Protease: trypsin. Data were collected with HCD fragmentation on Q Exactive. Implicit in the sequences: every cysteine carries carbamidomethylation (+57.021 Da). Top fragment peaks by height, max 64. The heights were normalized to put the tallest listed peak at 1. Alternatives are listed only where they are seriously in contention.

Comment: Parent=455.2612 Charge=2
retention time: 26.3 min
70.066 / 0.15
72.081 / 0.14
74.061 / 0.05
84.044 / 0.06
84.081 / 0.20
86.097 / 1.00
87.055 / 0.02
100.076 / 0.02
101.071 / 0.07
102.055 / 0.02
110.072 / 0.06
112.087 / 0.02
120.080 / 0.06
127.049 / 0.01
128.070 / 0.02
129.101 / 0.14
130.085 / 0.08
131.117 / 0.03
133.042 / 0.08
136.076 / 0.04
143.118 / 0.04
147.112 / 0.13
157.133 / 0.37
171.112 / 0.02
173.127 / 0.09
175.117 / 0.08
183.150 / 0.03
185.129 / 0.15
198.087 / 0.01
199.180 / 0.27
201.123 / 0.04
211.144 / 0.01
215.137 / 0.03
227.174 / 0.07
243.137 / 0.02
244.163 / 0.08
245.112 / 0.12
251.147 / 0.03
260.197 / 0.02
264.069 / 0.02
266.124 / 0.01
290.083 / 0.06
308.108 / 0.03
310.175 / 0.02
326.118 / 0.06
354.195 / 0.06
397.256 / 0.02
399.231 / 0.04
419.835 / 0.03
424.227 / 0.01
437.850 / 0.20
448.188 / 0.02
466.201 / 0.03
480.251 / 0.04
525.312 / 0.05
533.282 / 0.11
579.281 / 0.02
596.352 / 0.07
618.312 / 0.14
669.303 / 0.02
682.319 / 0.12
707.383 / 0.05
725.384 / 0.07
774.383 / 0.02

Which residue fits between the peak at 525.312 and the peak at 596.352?
The gap amounts to 71.040; the matching residue is alanine (A) at residue mass 71.037.

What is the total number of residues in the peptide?
Length: 9 residues.

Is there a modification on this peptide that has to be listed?
No reportable modification.

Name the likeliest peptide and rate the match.
ALEAGAHIK
Probability: 0.99

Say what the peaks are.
[(86.10, "L/I immonium"), (157.13, "a2"), (84.08, "K-17 immonium"), (185.13, "b2"), (129.10, "y1-18"), (147.11, "y1"), (130.09, "y1-17"), (596.35, "y6"), (725.38, "y7"), (110.07, "H immonium"), (354.20, "y7-18(2+)"), (84.04, "E-18 immonium"), (707.38, "y7-18"), (525.31, "y5"), (260.20, "y2"), (102.06, "E immonium"), (397.26, "y3"), (266.12, "GAH internal")]

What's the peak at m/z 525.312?
The ion y5 gives the peak at m/z 525.312; it corresponds to the last 5 residues (GAHIK), charge 1+.